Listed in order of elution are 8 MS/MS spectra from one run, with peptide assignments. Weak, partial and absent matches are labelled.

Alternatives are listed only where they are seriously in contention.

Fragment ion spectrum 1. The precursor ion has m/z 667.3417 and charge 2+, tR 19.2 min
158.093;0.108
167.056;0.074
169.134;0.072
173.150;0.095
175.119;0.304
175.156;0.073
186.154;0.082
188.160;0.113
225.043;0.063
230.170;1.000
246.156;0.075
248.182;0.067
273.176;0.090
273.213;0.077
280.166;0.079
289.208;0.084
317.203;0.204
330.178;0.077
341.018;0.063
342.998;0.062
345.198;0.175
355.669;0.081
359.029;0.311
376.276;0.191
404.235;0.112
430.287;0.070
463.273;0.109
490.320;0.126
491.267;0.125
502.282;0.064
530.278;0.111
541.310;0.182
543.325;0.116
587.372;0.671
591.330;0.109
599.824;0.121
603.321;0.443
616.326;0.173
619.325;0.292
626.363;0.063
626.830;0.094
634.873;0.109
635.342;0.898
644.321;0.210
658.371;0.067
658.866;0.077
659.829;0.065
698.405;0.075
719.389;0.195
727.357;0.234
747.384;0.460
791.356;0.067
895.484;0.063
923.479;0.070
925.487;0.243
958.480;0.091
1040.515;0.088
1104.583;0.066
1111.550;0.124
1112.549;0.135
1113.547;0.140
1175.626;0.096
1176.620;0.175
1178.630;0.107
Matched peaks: 175.119 -> y1 +R, 246.156 -> y2 +A, 543.325 -> y5 +PVT, 345.198 -> b1 +(+229.16)-D, 530.278 -> b3 +AN, 644.321 -> b4 +N, 791.356 -> b5 +M(+15.99), 158.093 -> y1-NH3, 330.178 -> y3-NH3, 626.363 -> y6-CH4SO, 925.487 -> y9-CH4SO, 727.357 -> b5-CH4SO, 923.479 -> b7-CH4SO, 317.203 -> a1, 502.282 -> a3, 616.326 -> a4, 635.342 -> precursor-CH4SO++, 230.170 -> cleaved tag
Ranking: {"(+229.16)-DANNM(+15.99)PVTAR": "90%"}
Another precursor seems to contribute: (+229.16)-SSSQQPNK(+229.16)/2 at m/z 667.38, with 376.276 -> y1, 404.235 -> b2, 490.320 -> y2, 491.267 -> b3, 587.372 -> y3, 619.325 -> b4, 747.384 -> b5, 958.480 -> b7

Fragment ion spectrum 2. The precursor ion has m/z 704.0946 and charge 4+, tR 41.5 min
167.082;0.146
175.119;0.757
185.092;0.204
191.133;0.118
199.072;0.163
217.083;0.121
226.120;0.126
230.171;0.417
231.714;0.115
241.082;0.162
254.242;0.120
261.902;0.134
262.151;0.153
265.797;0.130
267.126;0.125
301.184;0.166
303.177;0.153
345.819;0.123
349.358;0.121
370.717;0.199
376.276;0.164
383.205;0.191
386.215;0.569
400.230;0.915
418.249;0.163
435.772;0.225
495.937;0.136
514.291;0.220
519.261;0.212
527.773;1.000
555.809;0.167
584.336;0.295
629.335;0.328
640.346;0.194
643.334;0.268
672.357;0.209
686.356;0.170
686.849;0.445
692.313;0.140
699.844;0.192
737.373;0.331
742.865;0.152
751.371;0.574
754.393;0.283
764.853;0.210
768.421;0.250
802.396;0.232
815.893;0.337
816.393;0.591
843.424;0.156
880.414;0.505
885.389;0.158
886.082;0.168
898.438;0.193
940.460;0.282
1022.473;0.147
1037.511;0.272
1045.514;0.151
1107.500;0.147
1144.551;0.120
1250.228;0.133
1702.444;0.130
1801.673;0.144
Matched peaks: 175.119 -> y1 +R, 303.177 -> y3 +GA, 400.230 -> y4 +P, 386.215 -> y8++, 527.773 -> y11++ +PGE, 764.853 -> y15++, 301.184 -> b3++ +(+229.16)-SQR, 514.291 -> b7++, 643.334 -> b9++ +EE, 686.849 -> b10++ +S, 751.371 -> b11++ +E, 815.893 -> b12++ +E, 880.414 -> b13++ +E, 383.205 -> y4-NH3, 754.393 -> y8-NH3, 940.460 -> y10-NH3, 1037.511 -> y11-NH3, 519.261 -> y11-NH3++, 885.389 -> y17-NH3++, 584.336 -> b3-NH3, 768.421 -> b5-NH3, 167.082 -> int(PS-H2O), 185.092 -> int(PS), 199.072 -> int(ES-H2O), 217.083 -> int(ES), 226.120 -> int(PGA), 230.171 -> cleaved tag, 816.393 -> b12++ 13C
Ranking: {"(+229.16)-SQRPSLEEESEEEPGEGGTRPGAR": "90%"}

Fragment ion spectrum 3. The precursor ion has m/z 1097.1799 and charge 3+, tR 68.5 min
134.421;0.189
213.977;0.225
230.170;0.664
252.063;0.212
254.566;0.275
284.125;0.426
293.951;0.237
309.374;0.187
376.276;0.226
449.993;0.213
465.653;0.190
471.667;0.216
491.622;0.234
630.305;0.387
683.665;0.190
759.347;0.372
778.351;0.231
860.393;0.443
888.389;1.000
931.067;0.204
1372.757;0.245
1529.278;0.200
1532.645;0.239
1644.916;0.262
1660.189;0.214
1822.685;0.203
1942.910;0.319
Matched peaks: 376.276 -> y1 +K(+229.16), 630.305 -> b6, 759.347 -> b7 +E, 888.389 -> b8 +E, 860.393 -> a8, 284.125 -> int(EPG), 230.170 -> cleaved tag
Ranking: {"(+229.16)-GGGGGDEEPGEYQHIQTESPESADEQK(+229.16)": "60%"}

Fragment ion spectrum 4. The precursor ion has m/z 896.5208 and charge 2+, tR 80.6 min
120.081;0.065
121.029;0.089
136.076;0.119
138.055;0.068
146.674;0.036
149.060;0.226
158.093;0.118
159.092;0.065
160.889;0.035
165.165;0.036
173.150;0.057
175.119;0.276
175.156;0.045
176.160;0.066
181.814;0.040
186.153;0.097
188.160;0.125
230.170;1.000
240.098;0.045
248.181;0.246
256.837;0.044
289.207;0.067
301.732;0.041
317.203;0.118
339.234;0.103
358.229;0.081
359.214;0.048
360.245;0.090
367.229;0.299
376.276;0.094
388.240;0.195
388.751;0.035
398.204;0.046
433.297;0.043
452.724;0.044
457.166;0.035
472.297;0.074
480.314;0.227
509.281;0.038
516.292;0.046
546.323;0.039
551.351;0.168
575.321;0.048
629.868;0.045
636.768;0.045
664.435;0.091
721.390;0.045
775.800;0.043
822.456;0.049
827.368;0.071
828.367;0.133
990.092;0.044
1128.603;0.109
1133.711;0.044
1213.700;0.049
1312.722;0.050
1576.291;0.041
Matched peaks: 175.119 -> y1 +R, 1128.603 -> y10, 1312.722 -> y12 +AI, 367.229 -> b1 +(+229.16)-H, 480.314 -> b2 +L, 551.351 -> b3 +A, 664.435 -> b4 +I, 158.093 -> y1-NH3, 339.234 -> a1, 398.204 -> int(PATQ), 230.170 -> cleaved tag
Ranking: {"(+229.16)-HLAIPATQQLTVDR": "90%"}

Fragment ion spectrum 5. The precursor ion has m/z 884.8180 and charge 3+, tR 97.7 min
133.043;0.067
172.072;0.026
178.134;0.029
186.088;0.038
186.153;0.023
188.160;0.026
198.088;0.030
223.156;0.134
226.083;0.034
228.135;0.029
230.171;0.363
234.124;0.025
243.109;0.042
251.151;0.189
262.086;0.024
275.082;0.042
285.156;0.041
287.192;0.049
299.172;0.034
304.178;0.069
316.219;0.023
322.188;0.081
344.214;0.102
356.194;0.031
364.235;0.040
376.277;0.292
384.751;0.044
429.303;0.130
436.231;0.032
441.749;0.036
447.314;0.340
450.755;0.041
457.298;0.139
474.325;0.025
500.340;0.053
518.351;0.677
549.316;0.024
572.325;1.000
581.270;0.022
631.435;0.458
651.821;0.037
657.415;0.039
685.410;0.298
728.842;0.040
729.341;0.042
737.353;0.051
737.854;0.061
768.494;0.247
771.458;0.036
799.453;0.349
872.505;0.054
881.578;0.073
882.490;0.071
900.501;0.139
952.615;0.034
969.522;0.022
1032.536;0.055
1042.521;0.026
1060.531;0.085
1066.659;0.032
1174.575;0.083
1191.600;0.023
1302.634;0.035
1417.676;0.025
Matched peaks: 376.277 -> y1 +K(+229.16), 447.314 -> y2 +A, 518.351 -> y3 +A, 631.435 -> y4 +L, 316.219 -> y4++, 768.494 -> y5 +H, 384.751 -> y5++, 881.578 -> y6 +L, 952.615 -> y7 +A, 1066.659 -> y8 +N, 287.192 -> b1 +(+229.16)-G, 344.214 -> b2 +G, 457.298 -> b3 +I, 572.325 -> b4 +D, 685.410 -> b5 +I, 799.453 -> b6 +N, 900.501 -> b7 +T, 1060.531 -> b8 +C(+57.02), 1174.575 -> b9 +N, 1302.634 -> b10 +Q, 500.340 -> y3-H2O, 882.490 -> b7-H2O, 1042.521 -> b8-H2O, 429.303 -> a3, 657.415 -> a5, 771.458 -> a6, 872.505 -> a7, 1032.536 -> a8, 172.072 -> int(NG), 186.088 -> int(NA), 223.156 -> int(LH-CO), 228.135 -> int(IN), 243.109 -> int(NQ), 251.151 -> int(LH), 262.086 -> int(TC(+57.02)), 275.082 -> int(C(+57.02)N), 285.156 -> int(NGL), 299.172 -> int(LNA), 322.188 -> int(ALH), 356.194 -> int(GLNA), 364.235 -> int(LHL), 436.231 -> int(NALH), 133.043 -> imm. C(cam), 230.171 -> cleaved tag
Ranking: {"(+229.16)-GGIDINTC(+57.02)NQNGLNALHLAAK(+229.16)": "99%"}

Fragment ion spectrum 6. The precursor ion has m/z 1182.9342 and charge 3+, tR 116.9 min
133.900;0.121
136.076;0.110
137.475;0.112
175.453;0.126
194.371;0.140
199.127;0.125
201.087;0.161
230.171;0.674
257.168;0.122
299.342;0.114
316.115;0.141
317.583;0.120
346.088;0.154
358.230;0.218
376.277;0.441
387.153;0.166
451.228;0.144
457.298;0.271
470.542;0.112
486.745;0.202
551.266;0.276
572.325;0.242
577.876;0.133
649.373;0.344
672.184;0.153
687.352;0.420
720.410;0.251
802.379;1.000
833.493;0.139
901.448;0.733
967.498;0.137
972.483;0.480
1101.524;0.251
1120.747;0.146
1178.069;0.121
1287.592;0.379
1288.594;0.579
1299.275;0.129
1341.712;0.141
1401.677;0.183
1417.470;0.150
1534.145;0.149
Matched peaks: 376.277 -> y1 +K(+229.16), 649.373 -> y4 +TGD, 720.410 -> y5 +A, 833.493 -> y6 +L, 358.230 -> b2 +(+229.16)-GA, 457.298 -> b3 +V, 572.325 -> b4 +D, 687.352 -> b5 +D, 802.379 -> b6 +D, 901.448 -> b7 +V, 972.483 -> b8 +A, 1101.524 -> b9 +E, 1287.592 -> b11 +AD, 201.087 -> int(AE), 316.115 -> int(EAD), 346.088 -> int(DDD), 387.153 -> int(AEAD), 230.171 -> cleaved tag, 1288.594 -> b11 13C
Ranking: {"(+229.16)-GAVDDDVAEADIISTVEFNHSGELLATGDK(+229.16)": "90%"}

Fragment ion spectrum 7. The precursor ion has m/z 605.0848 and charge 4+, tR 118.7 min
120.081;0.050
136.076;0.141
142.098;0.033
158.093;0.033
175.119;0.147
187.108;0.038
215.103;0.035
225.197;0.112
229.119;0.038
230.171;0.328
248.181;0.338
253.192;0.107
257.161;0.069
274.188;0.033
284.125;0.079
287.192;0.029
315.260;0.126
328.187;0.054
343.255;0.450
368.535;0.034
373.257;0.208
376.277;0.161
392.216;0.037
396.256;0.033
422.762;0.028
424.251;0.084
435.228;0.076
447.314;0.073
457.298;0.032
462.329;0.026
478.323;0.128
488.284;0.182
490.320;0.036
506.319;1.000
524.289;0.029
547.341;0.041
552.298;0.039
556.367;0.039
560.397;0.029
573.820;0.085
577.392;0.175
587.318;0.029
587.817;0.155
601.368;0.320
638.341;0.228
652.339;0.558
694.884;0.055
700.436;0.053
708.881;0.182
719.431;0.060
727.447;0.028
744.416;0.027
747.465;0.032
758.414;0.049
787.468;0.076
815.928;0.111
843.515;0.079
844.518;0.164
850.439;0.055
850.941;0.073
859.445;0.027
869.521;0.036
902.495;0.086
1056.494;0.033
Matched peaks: 175.119 -> y1 +R, 274.188 -> y2 +V, 373.257 -> y3 +V, 902.495 -> y7, 844.518 -> b5, 158.093 -> y1-NH3, 257.161 -> y2-NH3, 230.171 -> cleaved tag
Ranking: {"(+229.16)-TLWTILDVTDQM(+15.99)WVPVVR": "90%"}

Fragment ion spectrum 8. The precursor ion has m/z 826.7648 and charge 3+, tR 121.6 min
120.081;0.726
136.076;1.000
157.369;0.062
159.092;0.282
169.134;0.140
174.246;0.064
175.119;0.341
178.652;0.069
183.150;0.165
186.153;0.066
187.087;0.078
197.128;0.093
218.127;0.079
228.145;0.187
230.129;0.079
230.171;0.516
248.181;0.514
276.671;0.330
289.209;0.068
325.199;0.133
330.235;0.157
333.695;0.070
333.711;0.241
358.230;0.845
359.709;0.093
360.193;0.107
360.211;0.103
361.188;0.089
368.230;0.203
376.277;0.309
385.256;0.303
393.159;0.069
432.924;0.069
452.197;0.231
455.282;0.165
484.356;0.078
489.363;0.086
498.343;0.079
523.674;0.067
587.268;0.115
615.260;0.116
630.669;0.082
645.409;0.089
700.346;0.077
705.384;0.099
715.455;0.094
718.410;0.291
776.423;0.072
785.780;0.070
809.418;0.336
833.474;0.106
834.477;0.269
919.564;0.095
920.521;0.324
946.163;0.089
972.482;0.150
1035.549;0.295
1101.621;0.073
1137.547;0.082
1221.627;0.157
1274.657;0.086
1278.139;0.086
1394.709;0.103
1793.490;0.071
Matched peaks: 175.119 -> y1 +R, 385.256 -> y3 +PL, 498.343 -> y4 +L, 645.409 -> y5 +F, 920.521 -> y8 +SST, 1035.549 -> y9 +D, 1221.627 -> y10 +W, 358.230 -> b1 +(+229.16)-Q, 455.282 -> b2 +P, 809.418 -> b5 +PPC(+57.02), 972.482 -> b6 +Y, 368.230 -> y3-NH3, 1274.657 -> y11-H2O, 330.235 -> a1, 452.197 -> int(PPPC(+57.02)), 615.260 -> int(PPPC(+57.02)Y), 120.081 -> imm. F, 136.076 -> imm. Y, 159.092 -> imm. W, 230.171 -> cleaved tag
Ranking: {"(+229.16)-QPPPC(+57.02)YLTAWDSSTFLPLR": "99%"}

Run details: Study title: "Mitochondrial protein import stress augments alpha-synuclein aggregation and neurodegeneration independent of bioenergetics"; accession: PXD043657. Species of origin: Mus musculus. Experimental condition: material: spinal cord, Triton X-100 insoluble fraction; extract: 0.5% Triton X-100 insoluble fraction. The protease used was trypsin. Instrument for these spectra: Orbitrap Fusion Lumos.